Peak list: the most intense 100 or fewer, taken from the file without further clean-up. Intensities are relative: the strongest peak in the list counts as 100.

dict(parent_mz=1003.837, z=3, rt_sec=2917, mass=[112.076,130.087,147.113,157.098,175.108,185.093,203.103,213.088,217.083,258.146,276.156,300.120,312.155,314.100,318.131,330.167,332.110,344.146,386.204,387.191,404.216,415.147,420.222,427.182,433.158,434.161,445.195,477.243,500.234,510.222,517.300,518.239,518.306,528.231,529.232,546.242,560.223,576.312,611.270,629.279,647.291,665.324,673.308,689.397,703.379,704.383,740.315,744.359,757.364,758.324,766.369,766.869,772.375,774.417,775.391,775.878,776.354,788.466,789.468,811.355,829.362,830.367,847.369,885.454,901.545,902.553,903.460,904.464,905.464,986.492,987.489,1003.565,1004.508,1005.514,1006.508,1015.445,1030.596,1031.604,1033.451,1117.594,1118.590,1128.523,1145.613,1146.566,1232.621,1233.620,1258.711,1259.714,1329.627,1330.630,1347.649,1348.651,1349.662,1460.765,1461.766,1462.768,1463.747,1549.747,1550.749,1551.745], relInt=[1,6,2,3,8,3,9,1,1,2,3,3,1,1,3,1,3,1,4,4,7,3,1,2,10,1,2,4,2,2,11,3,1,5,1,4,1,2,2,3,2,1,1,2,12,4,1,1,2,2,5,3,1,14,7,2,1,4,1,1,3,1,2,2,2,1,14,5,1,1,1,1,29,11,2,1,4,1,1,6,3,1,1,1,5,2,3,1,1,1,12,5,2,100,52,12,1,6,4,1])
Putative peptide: (+43.01)-Q(+0.98)TAELTKVFEIRTTDDLTEAWLQEK
Certainty: tentative, 55%
Alternatives: (+43.01)-QTAELTKVFEIRTTDDLTEAWLQEK selected as M+1 - speculative, 35%
A deamidated peptide is hard to tell from a heavier isotope of the unmodified one.
Protein match: Glia maturation factor gamma (GMFG, O60234); Position in protein: 113-137; Taxon: Homo sapiens
Interpreted peaks for the first candidate: y1-NH3 130.087; y1 147.113; int. TT-CO 175.108; int. TT-H2O 185.093; int. TT 203.103; int. TD 217.083; y2-H2O 258.146; y2 276.156; int. TTD-H2O 300.120; int. DLT-H2O 312.155; int. TDD-H2O 314.100; int. TTD 318.131; int. DLT 330.167; int. TDD 332.110; int. DDL 344.146; y3-H2O 386.204; y3-NH3 387.191; y3 404.216; int. TTDD 433.158; int. TTDD isotope 434.161; int. TDDL 445.195; y4 517.300; y4 isotope 518.306; y11-H2O++ 665.324; y5 703.379; y5 isotope 704.383; y13-H2O++ 766.369; y13-H2O++ isotope 766.869; y6 774.417; y7-H2O 885.454; y7 903.460; y7 isotope 904.464; y7 2nd isotope 905.464; y8-H2O 986.492; y8-H2O isotope 987.489; y9 1117.594; y9 isotope 1118.590; y10 1232.621; y10 isotope 1233.620; y11-H2O 1329.627; y11-H2O isotope 1330.630; y11 1347.649; y11 isotope 1348.651; y11 2nd isotope 1349.662; y13 1549.747; y13 isotope 1550.749; y13 2nd isotope 1551.745

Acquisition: The sample derives from Homo sapiens. Which fragmentation method? HCD.